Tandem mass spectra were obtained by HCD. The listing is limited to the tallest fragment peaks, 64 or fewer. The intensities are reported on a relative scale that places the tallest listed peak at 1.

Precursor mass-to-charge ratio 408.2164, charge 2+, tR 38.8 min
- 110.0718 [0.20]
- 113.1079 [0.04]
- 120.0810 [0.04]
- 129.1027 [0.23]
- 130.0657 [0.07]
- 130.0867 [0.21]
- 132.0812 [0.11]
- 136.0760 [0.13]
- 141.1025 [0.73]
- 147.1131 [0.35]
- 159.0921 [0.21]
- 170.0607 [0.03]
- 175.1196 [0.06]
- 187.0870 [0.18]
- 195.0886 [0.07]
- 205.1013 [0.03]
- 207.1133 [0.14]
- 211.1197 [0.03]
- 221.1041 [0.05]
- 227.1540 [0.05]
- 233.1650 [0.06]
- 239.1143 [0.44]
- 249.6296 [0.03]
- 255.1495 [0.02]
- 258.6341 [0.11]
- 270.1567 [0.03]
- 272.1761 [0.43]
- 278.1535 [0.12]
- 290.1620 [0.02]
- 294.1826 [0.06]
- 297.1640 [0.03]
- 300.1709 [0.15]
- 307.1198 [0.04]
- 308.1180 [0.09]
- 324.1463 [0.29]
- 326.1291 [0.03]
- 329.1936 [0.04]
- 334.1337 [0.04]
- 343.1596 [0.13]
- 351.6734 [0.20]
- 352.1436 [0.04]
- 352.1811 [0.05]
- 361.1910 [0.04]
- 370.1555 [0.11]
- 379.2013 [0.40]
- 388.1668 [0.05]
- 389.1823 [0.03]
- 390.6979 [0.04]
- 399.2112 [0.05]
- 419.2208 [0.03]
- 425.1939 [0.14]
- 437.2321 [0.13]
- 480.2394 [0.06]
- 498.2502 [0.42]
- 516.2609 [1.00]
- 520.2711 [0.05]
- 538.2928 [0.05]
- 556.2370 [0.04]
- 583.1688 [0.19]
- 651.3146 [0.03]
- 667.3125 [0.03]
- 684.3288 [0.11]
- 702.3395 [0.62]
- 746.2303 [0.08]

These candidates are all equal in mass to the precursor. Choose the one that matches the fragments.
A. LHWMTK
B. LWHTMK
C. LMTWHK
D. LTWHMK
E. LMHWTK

Chosen: B (LWHTMK).

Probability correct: 0.98
Identified fragments: 110.0718 [immonium H]; 129.1027 [y1-H2O]; 130.0867 [y1-NH3]; 147.1131 [y1]; 159.0921 [immonium W]; 211.1197 [int. HT-CO]; 221.1041 [int. HT-H2O]; 239.1143 [int. HT]; 249.6296 [y4-H2O++]; 258.6341 [y4++]; 272.1761 [a2]; 278.1535 [y2]; 300.1709 [b2]; 324.1463 [int. WH]; 343.1596 [y5-NH3++]; 351.6734 [y5++]; 352.1436 [int. HTM-H2O]; 361.1910 [y3-H2O]; 370.1555 [int. HTM]; 379.2013 [y3]; 399.2112 [parent-H2O++]; 419.2208 [b3-H2O]; 425.1939 [int. WHT]; 437.2321 [b3]; 498.2502 [y4-H2O]; 516.2609 [y4]; 520.2711 [b4-H2O]; 556.2370 [int. WHTM]; 684.3288 [y5-H2O]; 702.3395 [y5]